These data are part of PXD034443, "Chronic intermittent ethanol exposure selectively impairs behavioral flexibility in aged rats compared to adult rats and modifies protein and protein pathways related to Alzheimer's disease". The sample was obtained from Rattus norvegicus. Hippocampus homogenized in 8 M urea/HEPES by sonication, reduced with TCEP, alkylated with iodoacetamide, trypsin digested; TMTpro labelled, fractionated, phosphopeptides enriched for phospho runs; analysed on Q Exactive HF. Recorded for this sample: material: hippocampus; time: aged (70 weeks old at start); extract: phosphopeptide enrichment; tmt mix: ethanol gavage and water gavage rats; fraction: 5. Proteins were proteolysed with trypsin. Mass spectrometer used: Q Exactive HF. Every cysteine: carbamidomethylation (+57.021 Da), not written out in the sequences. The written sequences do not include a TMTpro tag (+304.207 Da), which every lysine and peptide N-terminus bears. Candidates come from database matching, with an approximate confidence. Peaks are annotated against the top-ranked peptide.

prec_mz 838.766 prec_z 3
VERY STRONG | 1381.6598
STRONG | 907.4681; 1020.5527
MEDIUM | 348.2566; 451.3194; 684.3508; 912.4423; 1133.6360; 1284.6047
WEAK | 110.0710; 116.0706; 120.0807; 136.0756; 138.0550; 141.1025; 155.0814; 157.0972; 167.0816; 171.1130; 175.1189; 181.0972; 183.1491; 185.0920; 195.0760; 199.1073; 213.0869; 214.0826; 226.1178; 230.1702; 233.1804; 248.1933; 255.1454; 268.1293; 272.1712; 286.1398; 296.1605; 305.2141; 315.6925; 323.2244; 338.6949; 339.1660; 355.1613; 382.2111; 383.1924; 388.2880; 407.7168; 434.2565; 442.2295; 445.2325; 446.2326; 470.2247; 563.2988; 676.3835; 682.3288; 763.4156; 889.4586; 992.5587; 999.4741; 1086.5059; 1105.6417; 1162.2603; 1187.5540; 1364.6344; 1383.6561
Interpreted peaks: 175.1189 = y1; 272.1712 = y2; 684.3508 = y6; 912.4423 = y8; 999.4741 = y9; 1086.5059 = y10; 1187.5540 = y11; 1284.6047 = y12; 1381.6598 = y13; 434.2565 = b1; 563.2988 = b2; 676.3835 = b3; 763.4156 = b4; 907.4681 = b6; 1020.5527 = b7; 1133.6360 = b8; 255.1454 = y2-NH3; 1364.6344 = y13-NH3; 682.3288 = y13-H2O^2; 889.4586 = b6-H2O; 992.5587 = a7; 1105.6417 = a8; 157.0972 = internal SP-CO; 167.0816 = internal SP-H2O; 171.1130 = internal GL; 181.0972 = internal PT-H2O; 185.0920 = internal SP; 199.1073 = internal PT; 268.1293 = internal PTS-H2O; 286.1398 = internal PTS; 296.1605 = internal PPT; 383.1924 = internal PPTS; 470.2247 = internal PPTSS; 305.2141 = cleaved tag
Match: EELSSGLLPPTSSPMPSPMPR (confident, 99%)
Molecular formula: C103[13C]7H181N25[15N]2O35S2
Monoisotopic mass: 2513.2830 Da
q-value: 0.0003
Protein match: Microtubule-associated protein (Map4, A0A8I5ZRQ1)
Protein positions: 328-348
Taxon: Rattus norvegicus
Precursor neutral mass: 2513.276 Da
Stretches of unproven order: S5-G6, P14-M15, P16-M19